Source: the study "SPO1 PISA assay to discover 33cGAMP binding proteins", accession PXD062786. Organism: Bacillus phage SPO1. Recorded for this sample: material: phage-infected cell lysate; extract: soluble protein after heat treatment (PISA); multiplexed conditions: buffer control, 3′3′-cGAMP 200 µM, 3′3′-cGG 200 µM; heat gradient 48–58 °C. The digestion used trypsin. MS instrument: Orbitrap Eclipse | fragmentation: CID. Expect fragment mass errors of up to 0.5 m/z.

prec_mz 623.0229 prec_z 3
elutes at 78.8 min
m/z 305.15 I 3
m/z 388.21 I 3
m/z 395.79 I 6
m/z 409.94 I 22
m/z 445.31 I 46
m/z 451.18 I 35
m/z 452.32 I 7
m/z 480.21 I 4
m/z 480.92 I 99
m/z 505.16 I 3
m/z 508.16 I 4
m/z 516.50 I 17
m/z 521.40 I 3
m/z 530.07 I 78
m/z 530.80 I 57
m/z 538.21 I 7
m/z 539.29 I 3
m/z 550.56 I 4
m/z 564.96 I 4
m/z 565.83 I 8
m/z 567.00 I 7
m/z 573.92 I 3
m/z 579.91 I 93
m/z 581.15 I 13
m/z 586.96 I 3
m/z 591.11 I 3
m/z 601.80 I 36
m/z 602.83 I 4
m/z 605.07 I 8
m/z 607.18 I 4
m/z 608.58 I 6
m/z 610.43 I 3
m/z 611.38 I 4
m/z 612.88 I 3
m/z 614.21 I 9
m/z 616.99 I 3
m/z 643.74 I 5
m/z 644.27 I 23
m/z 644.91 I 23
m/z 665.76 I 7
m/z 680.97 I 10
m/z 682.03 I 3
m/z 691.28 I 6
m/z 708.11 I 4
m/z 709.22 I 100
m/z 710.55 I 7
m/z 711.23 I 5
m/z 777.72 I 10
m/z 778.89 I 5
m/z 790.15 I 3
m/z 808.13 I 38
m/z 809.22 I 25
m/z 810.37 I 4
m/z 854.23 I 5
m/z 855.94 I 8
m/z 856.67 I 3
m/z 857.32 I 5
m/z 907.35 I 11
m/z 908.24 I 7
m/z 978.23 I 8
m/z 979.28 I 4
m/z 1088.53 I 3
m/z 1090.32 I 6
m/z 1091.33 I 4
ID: (+304.21)-AFTGHAAVVEEK(+304.21), probability 0.99
Mods: a TMTpro tag on the N-terminus and a TMTpro tag on K12
Bonds covered: 8 of 11
Precursor neutral mass: 1866.047 Da
Order not fixed by the main ion series: A1-G4
Interpreted peaks: 451.18 y1 | 709.22 y3 | 808.13 y4 | 907.35 y5 | 978.23 y6 | 680.97 b4 | 409.94 b5++ | 445.31 b6++ | 480.92 b7++ | 530.07 b8++ | 644.27 b10++ | 516.50 y7-NH3++ or y7-H2O++ | 579.91 y2 or b9++ | 452.32 y1 13C | 682.03 b4 13C | 809.22 y4 13C | 908.24 y5 13C | 979.28 y6 13C